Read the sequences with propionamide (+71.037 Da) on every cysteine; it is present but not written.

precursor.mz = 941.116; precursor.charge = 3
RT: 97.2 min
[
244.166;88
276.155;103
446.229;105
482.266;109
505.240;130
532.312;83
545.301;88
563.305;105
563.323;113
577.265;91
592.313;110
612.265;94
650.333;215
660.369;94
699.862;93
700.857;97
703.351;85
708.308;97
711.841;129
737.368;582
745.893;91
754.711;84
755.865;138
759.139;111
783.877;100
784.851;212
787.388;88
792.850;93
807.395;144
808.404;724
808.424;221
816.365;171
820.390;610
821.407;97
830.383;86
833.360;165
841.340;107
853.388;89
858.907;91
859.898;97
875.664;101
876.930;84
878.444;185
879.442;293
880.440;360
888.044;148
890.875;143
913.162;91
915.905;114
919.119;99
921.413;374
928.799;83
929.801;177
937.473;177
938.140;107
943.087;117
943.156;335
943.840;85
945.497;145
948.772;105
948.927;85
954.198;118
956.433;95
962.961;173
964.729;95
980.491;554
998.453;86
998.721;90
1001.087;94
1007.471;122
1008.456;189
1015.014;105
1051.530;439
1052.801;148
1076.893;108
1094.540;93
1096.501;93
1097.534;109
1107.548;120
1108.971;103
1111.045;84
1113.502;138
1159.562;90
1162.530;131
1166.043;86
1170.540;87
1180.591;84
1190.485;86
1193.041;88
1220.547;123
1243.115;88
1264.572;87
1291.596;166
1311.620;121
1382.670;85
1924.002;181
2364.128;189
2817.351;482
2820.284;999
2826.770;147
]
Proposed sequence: EKLCYVALDFEQEMATAASSSSLEK
Chance of being right: 98%
Mods: only the fixed ones
Elemental formula: C121H193N29O44S2
Matched intensity: 35%
Cleavages seen: 15 of 24
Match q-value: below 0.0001
Stretches of unproven order: E1-V6, D9-F10, S21-L23, E24-K25
Explained peaks:
- y8, 808.40
- b13++, 820.39
- y7, 737.37
- y10, 980.49
- y11, 1051.53
- b15++, 921.41
- y9, 879.44
- y6, 650.33
- y15++, 784.85
- b7, 878.44
- b16-H2O++, 962.96
- b6, 807.40
- b12++, 755.87
- b17++, 1007.47
- y13, 1311.62
- y17++, 915.91
- y5, 563.31
- y2, 276.16
- y5-H2O, 545.30
- b23-H2O++, 1264.57
- b17-H2O++, 998.45
- b11, 1382.67

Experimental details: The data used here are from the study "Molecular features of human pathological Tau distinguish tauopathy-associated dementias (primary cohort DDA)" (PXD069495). Sample origin: Homo sapiens. Sample conditions: material: cerebral cortex; clinical group: chronic traumatic encephalopathy; extract: sarkosyl-insoluble fraction. Peptides were produced with trypsin as the protease. Mass spectrometer used: timsTOF Pro.